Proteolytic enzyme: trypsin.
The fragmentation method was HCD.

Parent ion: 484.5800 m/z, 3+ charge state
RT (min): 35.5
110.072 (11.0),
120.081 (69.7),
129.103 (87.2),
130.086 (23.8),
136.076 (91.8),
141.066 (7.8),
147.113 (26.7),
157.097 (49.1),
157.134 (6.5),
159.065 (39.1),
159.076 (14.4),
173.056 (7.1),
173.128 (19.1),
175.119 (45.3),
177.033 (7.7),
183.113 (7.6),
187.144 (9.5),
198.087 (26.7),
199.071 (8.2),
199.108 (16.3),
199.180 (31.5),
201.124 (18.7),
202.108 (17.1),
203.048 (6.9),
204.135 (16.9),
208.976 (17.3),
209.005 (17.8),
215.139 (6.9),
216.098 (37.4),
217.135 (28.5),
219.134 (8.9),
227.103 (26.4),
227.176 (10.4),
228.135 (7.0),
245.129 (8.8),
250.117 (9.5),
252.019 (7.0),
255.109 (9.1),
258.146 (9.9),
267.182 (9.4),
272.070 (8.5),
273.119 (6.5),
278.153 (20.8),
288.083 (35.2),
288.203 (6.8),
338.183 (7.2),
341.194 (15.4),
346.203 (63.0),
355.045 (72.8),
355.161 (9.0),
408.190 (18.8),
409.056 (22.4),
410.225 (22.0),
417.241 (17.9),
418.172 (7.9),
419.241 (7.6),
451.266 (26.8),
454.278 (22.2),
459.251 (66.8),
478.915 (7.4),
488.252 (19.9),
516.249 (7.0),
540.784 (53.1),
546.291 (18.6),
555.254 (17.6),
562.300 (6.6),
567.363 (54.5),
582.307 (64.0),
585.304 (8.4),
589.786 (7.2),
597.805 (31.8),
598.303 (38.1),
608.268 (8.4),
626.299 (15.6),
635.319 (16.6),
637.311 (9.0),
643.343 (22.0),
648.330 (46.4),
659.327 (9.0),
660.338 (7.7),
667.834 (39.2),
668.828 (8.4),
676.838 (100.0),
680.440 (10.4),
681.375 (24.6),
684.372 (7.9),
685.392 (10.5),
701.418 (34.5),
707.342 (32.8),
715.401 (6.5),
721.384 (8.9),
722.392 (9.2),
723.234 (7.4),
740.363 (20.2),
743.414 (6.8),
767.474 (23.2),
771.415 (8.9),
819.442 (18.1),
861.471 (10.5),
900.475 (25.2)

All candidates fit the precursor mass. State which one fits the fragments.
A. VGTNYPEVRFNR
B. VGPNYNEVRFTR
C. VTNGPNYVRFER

A. b and y ions with a match: 9 for A, 4 for B and 4 for C.

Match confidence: 90%
Identified fragments: 175.119: y1, 346.203: y5(2+), 459.251: y7(2+), 540.784: y8(2+), 597.805: y9(2+), 648.330: y10(2+), 676.838: y11(2+), 157.097: b2, 258.146: b3, 900.475: y7-NH3, 667.834: y11-H2O(2+), 355.161: b4-NH3, 129.103: a2, 478.915: prec-NH3(3+), 255.109: internal GTN-H2O, 273.119: internal GTN, 120.081: imm. F, 136.076: imm. Y, 598.303: y9(2+) isotope